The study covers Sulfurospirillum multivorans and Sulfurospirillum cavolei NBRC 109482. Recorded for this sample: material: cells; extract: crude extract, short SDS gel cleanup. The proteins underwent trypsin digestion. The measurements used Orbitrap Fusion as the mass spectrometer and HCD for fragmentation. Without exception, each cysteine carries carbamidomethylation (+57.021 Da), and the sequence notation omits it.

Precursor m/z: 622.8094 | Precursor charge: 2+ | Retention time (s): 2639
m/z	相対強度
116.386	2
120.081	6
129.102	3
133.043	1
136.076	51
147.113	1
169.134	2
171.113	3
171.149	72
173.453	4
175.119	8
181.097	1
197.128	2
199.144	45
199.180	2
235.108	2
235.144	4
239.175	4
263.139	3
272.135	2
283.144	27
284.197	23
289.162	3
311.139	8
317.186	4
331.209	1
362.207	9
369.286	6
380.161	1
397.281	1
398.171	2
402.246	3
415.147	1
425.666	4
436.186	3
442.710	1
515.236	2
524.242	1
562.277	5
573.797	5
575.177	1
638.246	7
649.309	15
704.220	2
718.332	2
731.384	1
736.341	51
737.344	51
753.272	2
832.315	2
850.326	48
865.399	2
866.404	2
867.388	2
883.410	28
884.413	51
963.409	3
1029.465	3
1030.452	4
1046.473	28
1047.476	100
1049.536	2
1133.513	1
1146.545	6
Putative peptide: VVYFSSCLNR, fairly confident; alternatively VVYFSSCINR, doubtful
Elemental formula: C55H85N15O16S
Monoisotopic mass: 1243.6019 Da
Precursor error: +1.8 ppm
Explained intensity: 51%
Bonds covered: 8 of 9
Order taken from the database: none
What each peak is, taking the likeliest candidate: 175.119: y1 | 289.162: y2 | 402.246: y3 | 562.277: y4 | 649.309: y5 | 736.341: y6 | 883.410: y7 | 1046.473: y8 | 199.144: b2 | 362.207: b3 | 272.135: y2-NH3 | 718.332: y6-H2O | 865.399: y7-H2O | 171.149: a2 | 235.108: int(FS) | 235.144: int(VY-CO) | 263.139: int(VY) | 283.144: int(YF-CO) | 311.139: int(YF) | 380.161: int(YFS-H2O) | 398.171: int(YFS) | 120.081: immonium F | 133.043: immonium C(cam) | 136.076: immonium Y | 866.404: y7-H2O 13C